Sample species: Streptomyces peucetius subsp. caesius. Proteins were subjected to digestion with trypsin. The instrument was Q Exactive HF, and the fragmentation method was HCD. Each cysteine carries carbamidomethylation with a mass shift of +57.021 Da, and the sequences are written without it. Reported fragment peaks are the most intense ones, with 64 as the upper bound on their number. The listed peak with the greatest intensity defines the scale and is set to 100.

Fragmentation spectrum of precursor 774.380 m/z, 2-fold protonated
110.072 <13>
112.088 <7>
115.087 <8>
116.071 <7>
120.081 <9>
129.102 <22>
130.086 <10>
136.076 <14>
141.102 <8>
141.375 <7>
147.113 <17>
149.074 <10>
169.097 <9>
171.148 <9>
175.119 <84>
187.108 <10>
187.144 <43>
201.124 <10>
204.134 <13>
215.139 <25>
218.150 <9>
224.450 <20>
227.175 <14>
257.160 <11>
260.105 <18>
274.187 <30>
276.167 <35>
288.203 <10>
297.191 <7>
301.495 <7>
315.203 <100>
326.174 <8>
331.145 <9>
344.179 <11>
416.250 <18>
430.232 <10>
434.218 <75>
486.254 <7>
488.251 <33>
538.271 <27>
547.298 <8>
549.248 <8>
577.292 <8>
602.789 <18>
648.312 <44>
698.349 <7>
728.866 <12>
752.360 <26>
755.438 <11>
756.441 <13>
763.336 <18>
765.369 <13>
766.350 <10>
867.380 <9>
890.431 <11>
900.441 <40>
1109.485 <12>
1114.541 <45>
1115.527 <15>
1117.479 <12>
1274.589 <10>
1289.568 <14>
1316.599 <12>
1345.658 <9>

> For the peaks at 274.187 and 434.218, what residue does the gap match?
The interval measures 160.031 and matches cysteine (C) with carbamidomethylation, residue mass 160.031.

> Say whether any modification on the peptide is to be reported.
None.

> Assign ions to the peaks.
y1 +R 175.119
y2 +V 274.187
y3 +C 434.218
y4 +D 549.248
y5 +V 648.312
y6 +D 763.336
y9++ +GRV 538.271
y10++ +E 602.789
b2 +TL 215.139
b3 +E 344.179
b8 900.441
b10 +VD 1114.541
y2-NH3 257.160
y11-NH3 1316.599
b3-H2O 326.174
a2 187.144
precursor-H2O++ 765.369
internal CV 260.105
Imm-R-NH3 112.088

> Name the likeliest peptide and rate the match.
TLEEGRVDVDCVR
Match confidence: 99%

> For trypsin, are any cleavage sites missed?
1, on the C-terminal side of R6.